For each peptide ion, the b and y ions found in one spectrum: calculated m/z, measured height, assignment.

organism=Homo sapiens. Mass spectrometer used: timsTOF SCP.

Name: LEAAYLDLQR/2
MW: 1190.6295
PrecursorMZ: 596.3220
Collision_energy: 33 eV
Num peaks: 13
243.134 24 b2
303.178 16 y2
314.171 63 b3
385.208 28 b4
416.262 50 y3
531.289 79 y4
548.271 21 b5
644.373 79 y5
776.383 17 b7
807.436 100 y6
878.473 26 y7
949.510 47 y8
1078.553 9 y9

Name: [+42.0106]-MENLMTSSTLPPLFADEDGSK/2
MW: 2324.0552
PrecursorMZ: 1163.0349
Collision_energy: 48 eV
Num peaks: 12
417.144 80 b3
530.228 100 b4
650.263 63 y6
661.268 65 b5
721.300 62 y7
762.316 16 b6
849.348 63 b7
868.368 60 y8
936.380 82 b8
981.452 39 y9
1175.558 68 y11
1288.642 34 y12

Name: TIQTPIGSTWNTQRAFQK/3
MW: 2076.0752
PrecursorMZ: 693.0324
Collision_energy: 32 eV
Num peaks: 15
215.139 47 b2
343.198 45 b3
422.240 26 y3
439.746 40 y7^2+
444.245 39 b4
493.277 14 y4
541.298 35 b5
711.404 24 b7
712.357 54 y12^2+
768.900 42 y13^2+
817.426 47 y14^2+
867.950 33 y15^2+
931.979 100 y16^2+
992.527 22 y8
1178.607 13 y9

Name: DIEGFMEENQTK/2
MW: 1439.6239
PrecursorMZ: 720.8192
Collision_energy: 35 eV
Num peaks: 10
229.118 55 b2
490.262 45 y4
562.251 58 b5
619.305 41 y5
748.347 32 y6
879.388 100 y7
951.376 45 b8
1026.456 49 y8
1083.478 19 y9
1212.520 26 y10

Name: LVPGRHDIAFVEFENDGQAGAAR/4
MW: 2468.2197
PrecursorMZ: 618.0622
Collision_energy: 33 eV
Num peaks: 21
317.193 23 y3
374.215 100 y4
388.214 66 b7^2+
444.756 32 b8^2+
445.252 94 y5
480.275 61 b9^2+
553.809 35 b10^2+
573.310 41 y6
603.343 33 b11^2+
630.332 37 y7
667.864 22 b12^2+
741.399 56 b13^2+
745.359 37 y8
775.421 19 b7
805.920 33 b14^2+
859.402 25 y9
920.455 40 b16^2+
959.542 9 b9
988.444 11 y10
1135.513 17 y11
1264.555 31 y12

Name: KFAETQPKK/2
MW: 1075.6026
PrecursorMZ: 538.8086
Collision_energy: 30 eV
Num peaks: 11
275.208 75 y2
276.171 67 b2
347.208 67 b3
372.261 100 y3
500.319 41 y4
601.367 43 y5
705.357 39 b6
730.409 27 y6
801.446 27 y7
930.504 35 b8
948.515 60 y8

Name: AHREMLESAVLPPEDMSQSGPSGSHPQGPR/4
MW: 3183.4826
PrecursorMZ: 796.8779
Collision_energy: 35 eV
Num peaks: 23
313.147 45 b5^2+
434.211 21 b7^2+
477.727 33 b8^2+
510.254 31 y10^2+
513.245 44 b9^2+
554.305 23 y5
562.779 60 b10^2+
619.322 38 b11^2+
625.287 29 b5
667.848 17 b12^2+
738.372 23 b6
778.395 18 y7
812.860 27 y16^2+
867.414 28 b7
922.449 6 y9
925.908 30 y18^2+
974.434 100 y19^2+
1019.502 27 y10
1025.483 3 b9
1030.976 26 y20^2+
1076.523 28 y11
1124.552 19 b10
1237.636 49 b11